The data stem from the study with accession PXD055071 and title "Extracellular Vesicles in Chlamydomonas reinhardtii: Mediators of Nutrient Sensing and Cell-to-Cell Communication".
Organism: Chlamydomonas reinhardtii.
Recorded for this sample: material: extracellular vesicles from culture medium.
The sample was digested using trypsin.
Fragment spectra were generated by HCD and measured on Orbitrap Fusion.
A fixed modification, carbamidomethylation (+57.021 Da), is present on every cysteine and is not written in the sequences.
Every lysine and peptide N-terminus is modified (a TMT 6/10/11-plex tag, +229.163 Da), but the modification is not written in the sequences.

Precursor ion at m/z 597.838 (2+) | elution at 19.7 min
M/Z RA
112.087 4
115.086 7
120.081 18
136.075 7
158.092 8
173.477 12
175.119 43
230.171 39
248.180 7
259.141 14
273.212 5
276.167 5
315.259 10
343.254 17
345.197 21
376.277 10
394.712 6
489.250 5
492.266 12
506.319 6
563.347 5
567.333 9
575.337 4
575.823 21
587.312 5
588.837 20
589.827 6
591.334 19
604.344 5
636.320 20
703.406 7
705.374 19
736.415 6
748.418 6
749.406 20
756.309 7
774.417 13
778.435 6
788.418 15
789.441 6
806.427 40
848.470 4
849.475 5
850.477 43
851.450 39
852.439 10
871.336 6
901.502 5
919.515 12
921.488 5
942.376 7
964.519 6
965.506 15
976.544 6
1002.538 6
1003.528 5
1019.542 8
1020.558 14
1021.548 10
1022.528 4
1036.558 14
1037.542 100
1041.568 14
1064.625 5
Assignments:
175.119  y1+ +R
276.167  y2+ +T
604.344  y5+ +NTL
703.406  y6+ +V
850.477  y7+ +F
345.197  b1+ +D
492.266  b2+ +F
591.334  b3+ +V
705.374  b4+ +N
806.427  b5+ +T
919.515  b6+ +L
1020.558  b7+ +T
158.092  y1-NH3+
259.141  y2-NH3+
587.312  y5-NH3+
788.418  b5-H2O+
901.502  b6-H2O+
1002.538  b7-H2O+
1003.528  b7-NH3+
563.347  a3+
778.435  a5+
588.837  precursor-H2O++
112.087  immonium R-NH3
120.081  immonium F
230.171  whole tag
Call: DFVNTLTR
Estimated confidence: very high
Chemical formula: C50[13C]4H88N13[15N]O16
Calculated monoisotopic mass: 1193.6607 Da
Share of listed intensity explained: 45%
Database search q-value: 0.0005
Organism: Chlamydomonas reinhardtii
Order not shown by the fragments: none